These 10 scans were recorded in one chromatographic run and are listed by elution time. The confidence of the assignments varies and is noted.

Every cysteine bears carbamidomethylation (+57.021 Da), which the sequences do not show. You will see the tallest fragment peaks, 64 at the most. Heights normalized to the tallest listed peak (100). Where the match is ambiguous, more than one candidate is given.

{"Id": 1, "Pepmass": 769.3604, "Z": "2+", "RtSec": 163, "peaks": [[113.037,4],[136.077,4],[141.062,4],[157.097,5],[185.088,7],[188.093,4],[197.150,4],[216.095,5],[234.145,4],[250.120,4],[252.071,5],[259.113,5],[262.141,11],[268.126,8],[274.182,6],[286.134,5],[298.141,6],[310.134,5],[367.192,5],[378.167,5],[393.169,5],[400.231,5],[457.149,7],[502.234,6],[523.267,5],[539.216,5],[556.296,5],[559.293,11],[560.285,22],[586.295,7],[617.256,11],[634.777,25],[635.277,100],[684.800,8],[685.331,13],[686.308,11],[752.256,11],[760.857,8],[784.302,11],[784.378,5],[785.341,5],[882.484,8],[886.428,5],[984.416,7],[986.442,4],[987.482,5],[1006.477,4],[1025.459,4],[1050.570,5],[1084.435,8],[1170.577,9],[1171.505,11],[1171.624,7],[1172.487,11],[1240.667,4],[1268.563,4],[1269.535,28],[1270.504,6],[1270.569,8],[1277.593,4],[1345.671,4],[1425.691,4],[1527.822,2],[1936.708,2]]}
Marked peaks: y12++ = 634.777, y11 = 1171.505, y2 = 262.141, y12-H3PO4 = 1170.577, y10 = 1084.435, precursor-NH3++ = 760.857, y8-H3PO4 = 784.378, y12 = 1268.563
Candidate sequences: {"LGVPSTTVGS[Phospho]PAEDK": "favoured"}
Observed mass: 1536.706 Da

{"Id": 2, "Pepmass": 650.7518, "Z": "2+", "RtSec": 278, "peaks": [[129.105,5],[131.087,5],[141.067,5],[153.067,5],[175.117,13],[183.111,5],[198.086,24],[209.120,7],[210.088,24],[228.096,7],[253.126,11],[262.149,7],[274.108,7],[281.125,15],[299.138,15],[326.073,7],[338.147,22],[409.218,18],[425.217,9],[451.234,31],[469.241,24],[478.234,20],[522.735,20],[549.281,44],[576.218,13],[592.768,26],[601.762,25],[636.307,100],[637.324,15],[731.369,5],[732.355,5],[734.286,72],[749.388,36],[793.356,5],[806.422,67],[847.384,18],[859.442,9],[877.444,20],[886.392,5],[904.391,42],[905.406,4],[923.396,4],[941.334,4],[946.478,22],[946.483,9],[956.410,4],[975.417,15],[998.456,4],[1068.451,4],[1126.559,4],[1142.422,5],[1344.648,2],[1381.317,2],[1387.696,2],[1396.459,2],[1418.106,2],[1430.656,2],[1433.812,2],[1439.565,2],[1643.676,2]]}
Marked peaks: y6-H3PO4 = 636.307, y6 = 734.286, y8-H3PO4 = 806.422, y5-H3PO4 = 549.281, y8 = 904.391, y7-H3PO4 = 749.388, precursor-H3PO4++ = 601.762, b6-H3PO4 = 469.241, y4-H3PO4 = 478.234, y10-H3PO4++ = 522.735, y9-H3PO4 = 877.444, y3 = 409.218, y7 = 847.384, y9 = 975.417, b4-H3PO4 = 299.138, y4 = 576.218, y1 = 175.117, b3-H3PO4 = 228.096, y2 = 262.149, b3 = 326.073, b2-H2O = 141.067, y8-H2O = 886.392, y10 = 1142.422
Candidate sequences: {"GTS[Phospho]AGLSAS[Phospho]FSR": "favoured", "GT[Phospho]SAGLSAS[Phospho]FSR": "outside chance"}
The doubt is over which residue is modified.
Observed mass: 1299.489 Da

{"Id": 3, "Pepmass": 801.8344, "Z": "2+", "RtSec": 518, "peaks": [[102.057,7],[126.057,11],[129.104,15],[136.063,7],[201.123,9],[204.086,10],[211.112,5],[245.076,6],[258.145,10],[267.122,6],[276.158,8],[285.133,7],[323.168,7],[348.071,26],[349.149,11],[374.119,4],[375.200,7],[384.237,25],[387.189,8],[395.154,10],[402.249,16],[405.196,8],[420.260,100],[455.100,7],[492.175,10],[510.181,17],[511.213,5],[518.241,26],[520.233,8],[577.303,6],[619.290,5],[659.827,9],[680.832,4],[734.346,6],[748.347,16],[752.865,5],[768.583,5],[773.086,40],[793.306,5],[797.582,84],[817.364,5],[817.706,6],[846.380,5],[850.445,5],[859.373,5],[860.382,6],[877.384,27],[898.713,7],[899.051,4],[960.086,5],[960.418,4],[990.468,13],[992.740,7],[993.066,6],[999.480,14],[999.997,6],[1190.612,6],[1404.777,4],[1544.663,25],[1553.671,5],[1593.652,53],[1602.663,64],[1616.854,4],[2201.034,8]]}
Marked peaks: -
Candidate sequences: none found
Observed mass: 1601.654 Da

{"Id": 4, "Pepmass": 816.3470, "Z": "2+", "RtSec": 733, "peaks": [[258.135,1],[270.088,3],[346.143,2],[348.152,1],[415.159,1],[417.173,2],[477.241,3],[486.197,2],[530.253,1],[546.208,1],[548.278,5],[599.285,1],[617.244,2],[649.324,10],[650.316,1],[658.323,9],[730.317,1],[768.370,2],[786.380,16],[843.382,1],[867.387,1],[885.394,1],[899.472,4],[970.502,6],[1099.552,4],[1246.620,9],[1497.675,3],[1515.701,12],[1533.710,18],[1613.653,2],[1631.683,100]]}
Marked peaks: precursor = 1631.683, y7 = 786.380, y6 = 649.324, y11 = 1246.620, y12-H3PO4++ = 658.323, y9 = 970.502, y5 = 548.278, y8 = 899.472, y10 = 1099.552, y4 = 477.241, y7-H2O = 768.370, internal FEA = 348.152, b8-H3PO4 = 885.394
Candidate sequences: {"MSS[Phospho]FEALHTATNSR": "probable", "MS[Phospho]SFEALHTATNSR": "outside chance"}
The doubt is over which residue is modified.
Formula: C64H103N20O26PS
Mass error: -1.0 ppm
Share of listed intensity explained: 75%
Bond coverage: 8 of 13
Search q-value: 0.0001
Observed mass: 1630.679 Da
Order not shown by the fragments: M1-S3, T11-R14

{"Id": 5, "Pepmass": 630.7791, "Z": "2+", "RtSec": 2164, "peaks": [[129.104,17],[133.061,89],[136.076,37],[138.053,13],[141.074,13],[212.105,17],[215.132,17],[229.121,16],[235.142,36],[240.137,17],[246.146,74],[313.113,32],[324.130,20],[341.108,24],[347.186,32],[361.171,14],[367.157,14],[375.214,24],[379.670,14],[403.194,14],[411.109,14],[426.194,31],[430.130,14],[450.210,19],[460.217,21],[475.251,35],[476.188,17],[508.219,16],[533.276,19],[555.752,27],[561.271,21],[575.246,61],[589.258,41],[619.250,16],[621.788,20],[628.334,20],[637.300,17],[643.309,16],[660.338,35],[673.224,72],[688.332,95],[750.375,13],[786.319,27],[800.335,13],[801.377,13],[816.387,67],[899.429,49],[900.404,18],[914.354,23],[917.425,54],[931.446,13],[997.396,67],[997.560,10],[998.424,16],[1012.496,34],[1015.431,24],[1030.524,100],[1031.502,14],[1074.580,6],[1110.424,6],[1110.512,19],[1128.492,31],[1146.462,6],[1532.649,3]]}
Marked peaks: -
Candidate sequences: no peptide assigned
Observed mass: 1259.544 Da

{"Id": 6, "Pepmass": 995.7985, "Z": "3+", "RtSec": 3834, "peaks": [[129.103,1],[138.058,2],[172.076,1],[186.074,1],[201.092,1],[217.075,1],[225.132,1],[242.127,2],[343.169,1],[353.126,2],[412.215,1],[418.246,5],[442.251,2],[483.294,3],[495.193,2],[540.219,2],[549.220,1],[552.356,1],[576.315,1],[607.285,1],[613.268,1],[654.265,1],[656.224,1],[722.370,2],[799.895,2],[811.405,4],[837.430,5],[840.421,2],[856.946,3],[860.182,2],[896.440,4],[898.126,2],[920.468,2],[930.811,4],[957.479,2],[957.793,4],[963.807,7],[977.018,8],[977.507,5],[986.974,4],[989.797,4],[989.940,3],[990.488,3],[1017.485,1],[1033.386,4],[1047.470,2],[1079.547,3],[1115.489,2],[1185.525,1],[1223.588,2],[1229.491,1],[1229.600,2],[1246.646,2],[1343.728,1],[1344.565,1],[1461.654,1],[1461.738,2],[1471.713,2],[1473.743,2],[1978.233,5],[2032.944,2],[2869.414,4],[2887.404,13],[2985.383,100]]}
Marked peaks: precursor = 2985.383, b18++ = 977.018, y8 = 1033.386, precursor-H2O+++ = 989.797, b5 = 483.294, b17++ = 920.468, b12-NH3 = 1229.600, b15++ = 799.895, b12 = 1246.646, y4 = 540.219, b14-H2O++ = 722.370, b22++ = 1223.588, b14 = 1461.738
Candidate sequences: {"KGSPLPSSYTLDSQHIQIPTS[Phospho]QPTS[Phospho]R": "outside chance", "KGSPLPSSYTLDSQHIQIPT[Phospho]SQPTS[Phospho]R": "outside chance", "KGSPLPSSYTLDSQHIQIPTS[Phospho]QPT[Phospho]SR": "outside chance", "KGSPLPSSYTLDSQHIQIPT[Phospho]SQPT[Phospho]SR": "outside chance"}
The doubt is over which residue is modified.
Observed mass: 2984.374 Da

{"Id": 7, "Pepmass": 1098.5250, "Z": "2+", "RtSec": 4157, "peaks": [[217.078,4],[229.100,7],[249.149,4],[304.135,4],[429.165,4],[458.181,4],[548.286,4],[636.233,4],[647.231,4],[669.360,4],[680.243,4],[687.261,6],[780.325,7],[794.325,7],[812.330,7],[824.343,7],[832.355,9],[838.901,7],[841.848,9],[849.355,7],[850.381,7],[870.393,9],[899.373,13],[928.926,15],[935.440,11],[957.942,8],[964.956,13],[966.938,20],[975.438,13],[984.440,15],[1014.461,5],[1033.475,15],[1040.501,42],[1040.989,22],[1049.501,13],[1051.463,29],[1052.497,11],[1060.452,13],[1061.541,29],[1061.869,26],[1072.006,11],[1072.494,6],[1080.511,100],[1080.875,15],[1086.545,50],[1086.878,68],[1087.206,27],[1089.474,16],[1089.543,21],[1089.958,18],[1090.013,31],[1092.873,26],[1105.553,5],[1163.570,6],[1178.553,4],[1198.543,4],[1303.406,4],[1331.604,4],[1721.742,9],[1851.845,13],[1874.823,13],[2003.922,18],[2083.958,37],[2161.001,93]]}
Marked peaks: -
Candidate sequences: unknown
Observed mass: 2195.035 Da

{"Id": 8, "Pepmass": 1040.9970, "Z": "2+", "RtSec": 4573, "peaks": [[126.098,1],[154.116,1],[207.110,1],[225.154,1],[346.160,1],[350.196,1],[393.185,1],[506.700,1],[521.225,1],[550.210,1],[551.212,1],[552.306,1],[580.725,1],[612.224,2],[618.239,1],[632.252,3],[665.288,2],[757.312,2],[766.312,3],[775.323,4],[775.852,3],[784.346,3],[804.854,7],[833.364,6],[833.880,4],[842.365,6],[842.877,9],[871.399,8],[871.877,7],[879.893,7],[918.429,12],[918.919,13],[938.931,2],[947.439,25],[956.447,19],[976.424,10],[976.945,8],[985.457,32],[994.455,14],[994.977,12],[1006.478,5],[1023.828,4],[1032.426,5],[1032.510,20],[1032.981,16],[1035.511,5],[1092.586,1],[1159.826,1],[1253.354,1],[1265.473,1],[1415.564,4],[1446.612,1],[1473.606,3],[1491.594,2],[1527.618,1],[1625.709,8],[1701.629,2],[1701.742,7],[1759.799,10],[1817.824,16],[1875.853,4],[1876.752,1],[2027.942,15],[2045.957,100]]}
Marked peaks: -
Candidate sequences: unassigned
Observed mass: 2079.979 Da

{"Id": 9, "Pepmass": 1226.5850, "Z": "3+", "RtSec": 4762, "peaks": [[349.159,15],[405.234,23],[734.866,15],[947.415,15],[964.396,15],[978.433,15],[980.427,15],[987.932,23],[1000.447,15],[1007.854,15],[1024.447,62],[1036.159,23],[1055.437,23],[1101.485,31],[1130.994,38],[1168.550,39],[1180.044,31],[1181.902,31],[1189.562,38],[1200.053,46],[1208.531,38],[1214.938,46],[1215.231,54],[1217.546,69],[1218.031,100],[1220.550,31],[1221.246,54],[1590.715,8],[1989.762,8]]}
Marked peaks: -
Candidate sequences: unassigned
Observed mass: 3676.733 Da

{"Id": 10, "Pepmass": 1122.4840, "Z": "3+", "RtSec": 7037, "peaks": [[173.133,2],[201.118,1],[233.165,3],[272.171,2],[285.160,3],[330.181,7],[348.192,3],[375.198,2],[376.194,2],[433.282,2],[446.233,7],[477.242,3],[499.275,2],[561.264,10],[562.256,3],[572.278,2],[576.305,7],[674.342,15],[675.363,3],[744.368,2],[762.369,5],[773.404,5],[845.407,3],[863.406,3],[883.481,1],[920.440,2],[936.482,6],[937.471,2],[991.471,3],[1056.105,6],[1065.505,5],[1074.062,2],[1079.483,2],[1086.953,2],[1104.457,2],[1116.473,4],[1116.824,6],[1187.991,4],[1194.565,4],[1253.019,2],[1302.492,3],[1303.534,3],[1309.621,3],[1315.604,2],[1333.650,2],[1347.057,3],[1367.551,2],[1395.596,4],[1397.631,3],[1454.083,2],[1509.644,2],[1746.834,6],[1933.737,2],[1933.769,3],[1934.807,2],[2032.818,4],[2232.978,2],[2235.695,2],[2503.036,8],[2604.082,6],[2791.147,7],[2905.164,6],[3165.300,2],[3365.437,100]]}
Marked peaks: -
Candidate sequences: unknown
Observed mass: 3364.430 Da

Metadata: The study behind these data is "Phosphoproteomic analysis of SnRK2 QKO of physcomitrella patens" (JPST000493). Experimental condition: organism: Physcomitrella patens. Protease: trypsin. Measurements were performed with TripleTOF 5600 as the instrument.